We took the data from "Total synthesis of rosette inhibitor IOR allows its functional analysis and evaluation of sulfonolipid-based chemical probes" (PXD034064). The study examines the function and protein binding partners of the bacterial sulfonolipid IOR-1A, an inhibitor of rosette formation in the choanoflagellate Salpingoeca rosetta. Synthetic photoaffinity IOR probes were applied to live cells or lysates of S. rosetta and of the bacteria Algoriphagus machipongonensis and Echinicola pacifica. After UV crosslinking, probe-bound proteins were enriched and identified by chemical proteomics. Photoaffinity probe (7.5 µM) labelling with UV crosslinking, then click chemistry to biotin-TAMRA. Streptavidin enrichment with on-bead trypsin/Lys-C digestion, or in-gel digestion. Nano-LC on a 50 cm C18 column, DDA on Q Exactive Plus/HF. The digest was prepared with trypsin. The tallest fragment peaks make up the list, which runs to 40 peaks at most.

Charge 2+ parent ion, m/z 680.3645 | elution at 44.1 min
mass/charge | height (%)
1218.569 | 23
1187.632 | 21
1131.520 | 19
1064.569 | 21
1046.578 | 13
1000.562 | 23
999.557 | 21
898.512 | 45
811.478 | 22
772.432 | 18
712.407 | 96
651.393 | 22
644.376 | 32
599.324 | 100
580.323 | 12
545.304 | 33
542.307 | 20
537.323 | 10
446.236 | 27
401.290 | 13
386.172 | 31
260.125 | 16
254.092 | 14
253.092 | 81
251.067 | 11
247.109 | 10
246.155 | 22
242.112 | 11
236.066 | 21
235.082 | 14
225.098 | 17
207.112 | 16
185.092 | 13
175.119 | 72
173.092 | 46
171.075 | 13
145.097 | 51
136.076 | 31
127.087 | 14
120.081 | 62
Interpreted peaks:
| m/z | ion |
|---|---|
| 175.119 | y1 |
| 542.307 | y6 |
| 599.324 | y7 |
| 712.407 | y8 |
| 811.478 | y9 |
| 898.512 | y10 |
| 999.557 | y11 |
| 1187.632 | y13 |
| 173.092 | b2 |
| 260.125 | b3 |
| 242.112 | b3-18 |
| 145.097 | a2 |
| 1000.562 | y11 iso1 |
Top hit: TASTTSVLGGGGPVR, probability 99%
Formula: C56H98N18O21 | Monoisotopic mass: 1358.7154 Da | Mass error: -0.7 ppm | Explained intensity: 47% | Species: Salpingoeca rosetta | Observed mass: 1358.714 Da